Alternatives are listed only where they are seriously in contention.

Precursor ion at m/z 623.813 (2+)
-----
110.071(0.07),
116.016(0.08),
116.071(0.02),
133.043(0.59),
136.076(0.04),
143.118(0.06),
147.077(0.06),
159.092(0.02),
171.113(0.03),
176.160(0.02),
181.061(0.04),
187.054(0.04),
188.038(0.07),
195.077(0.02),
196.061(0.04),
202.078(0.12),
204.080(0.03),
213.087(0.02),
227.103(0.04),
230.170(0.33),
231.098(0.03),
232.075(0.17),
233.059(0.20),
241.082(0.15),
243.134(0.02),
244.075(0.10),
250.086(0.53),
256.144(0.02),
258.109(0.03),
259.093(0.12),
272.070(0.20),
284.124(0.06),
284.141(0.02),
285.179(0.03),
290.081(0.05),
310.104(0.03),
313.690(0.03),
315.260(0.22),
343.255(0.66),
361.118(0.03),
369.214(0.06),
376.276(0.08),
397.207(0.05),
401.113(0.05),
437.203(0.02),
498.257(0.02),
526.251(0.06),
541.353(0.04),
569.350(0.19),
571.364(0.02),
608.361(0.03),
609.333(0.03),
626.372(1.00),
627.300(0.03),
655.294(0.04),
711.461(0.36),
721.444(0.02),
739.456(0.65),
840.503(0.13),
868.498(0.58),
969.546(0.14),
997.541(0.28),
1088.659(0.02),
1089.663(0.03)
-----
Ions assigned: {"250.086": "y(2)+ +C[+57.0215]A", "343.255": "b(1)+ +[+229.1629]-L", "569.350": "b(3)+ +PE", "626.372": "b(4)+ +G", "739.456": "b(5)+ +I", "868.498": "b(6)+ +E", "997.541": "b(7)+ +E", "232.075": "y(2)-H2O+", "361.118": "y(3)-H2O+", "608.361": "b(4)-H2O+", "721.444": "b(5)-H2O+", "315.260": "a(1)+", "541.353": "a(3)+", "711.461": "a(5)+", "840.503": "a(6)+", "969.546": "a(7)+", "143.118": "int(GI-CO)", "171.113": "int(GI)", "227.103": "int(PE)", "231.098": "int(EE-CO)", "241.082": "int(EE-H2O)", "243.134": "int(IE)", "259.093": "int(EE)", "272.070": "int(EC[+57.0215]-H2O)", "284.124": "int(PEG)", "290.081": "int(EC[+57.0215])", "397.207": "int(PEGI)", "526.251": "int(PEGIE)", "655.294": "int(PEGIEE)", "133.043": "imm. C(cam)", "230.170": "tag ion"}
Rank 1: [+229.1629]-LPEGIEEC[+57.0215]A (confidence 0.99)
PTMs: a TMT 6/10/11-plex tag on the N-terminus and carbamidomethylation on C8
Chemical formula: C50[13C]4H88N11[15N]O19S
Neutral mass: 1245.611 Da
Order not shown by the fragments: P2-E3, C8-A9

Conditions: The sample is from Chryseobacterium sp. P567. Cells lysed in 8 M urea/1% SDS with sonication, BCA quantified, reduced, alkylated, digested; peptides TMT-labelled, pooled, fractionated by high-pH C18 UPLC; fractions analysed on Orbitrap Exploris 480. Experimental condition: strain: WX1; material: cells; time: 24 h; medium: doxycycline degradation medium. Proteolytic enzyme: trypsin. Note that the data were acquired on Orbitrap Exploris 480 with HCD fragmentation.